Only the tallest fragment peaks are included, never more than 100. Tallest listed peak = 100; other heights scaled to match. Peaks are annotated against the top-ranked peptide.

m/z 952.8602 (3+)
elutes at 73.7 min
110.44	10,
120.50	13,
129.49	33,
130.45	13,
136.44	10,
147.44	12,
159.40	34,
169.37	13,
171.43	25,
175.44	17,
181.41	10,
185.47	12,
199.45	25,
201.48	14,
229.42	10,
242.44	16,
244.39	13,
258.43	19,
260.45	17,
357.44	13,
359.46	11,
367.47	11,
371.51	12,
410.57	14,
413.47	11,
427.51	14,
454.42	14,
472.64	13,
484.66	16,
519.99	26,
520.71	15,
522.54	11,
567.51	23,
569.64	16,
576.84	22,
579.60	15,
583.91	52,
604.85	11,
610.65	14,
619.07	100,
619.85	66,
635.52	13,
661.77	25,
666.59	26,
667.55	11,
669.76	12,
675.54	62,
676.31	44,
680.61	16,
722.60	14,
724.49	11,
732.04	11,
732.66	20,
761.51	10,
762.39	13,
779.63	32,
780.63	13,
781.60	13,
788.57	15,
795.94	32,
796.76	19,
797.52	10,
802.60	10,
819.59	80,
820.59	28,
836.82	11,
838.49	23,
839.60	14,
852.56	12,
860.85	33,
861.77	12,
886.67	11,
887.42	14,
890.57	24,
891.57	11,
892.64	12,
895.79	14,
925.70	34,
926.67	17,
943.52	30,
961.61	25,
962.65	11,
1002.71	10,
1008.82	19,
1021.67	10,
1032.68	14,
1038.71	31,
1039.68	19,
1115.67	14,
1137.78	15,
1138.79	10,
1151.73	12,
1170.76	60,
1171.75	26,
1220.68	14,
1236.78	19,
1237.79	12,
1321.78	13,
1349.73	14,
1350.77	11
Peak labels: 147.44 [y1+]; 260.45 [y2+]; 359.46 [y3+]; 472.64 [y4+]; 724.49 [y6+]; 838.49 [y8+]; 925.70 [y9+]; 1038.71 [y10+]; 1137.78 [y11+]; 199.45 [b2+]; 522.54 [b4+]; 619.07 [b10++]; 1349.73 [b11+]; 675.54 [b11++]; 732.04 [b12++]; 860.85 [b14++]; 1021.67 [y10-NH3+]; 357.44 [a3+]; 569.64 [y11++ or y5-H2O+]; 795.94 [b13++ or b21+++]; 1236.78 [b10+ or y22++]; 159.40 [imm. W]; 839.60 [y8+ iso1]; 926.67 [y9+ iso1]; 1039.68 [y10+ iso1]; 1138.79 [y11+ iso1]; 1350.77 [b11+ iso1]
Peptide call: VVWHNRPFEAIIQEVISGGHDLVLK
Estimated confidence: 0.99
Modified residues: none; Elemental formula: C132H206N36O35; Theoretical neutral mass: 2855.5446 Da; Intensity explained: 31%; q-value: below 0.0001; Protein: Universal stress protein E (uspE, P0AAC2); Location: 90-114; Taxon: Escherichia coli; Precursor neutral mass: 2855.559 Da

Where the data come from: The sample comes from Escherichia coli. Sample conditions: material: cell pellet; medium: Mueller-Hinton II broth; time: overnight culture. Proteolysis: trypsin. The measurements used Orbitrap Fusion Lumos as the mass spectrometer and HCD for fragmentation. Fragments were measured at unit resolution, so match them within 0.5 m/z.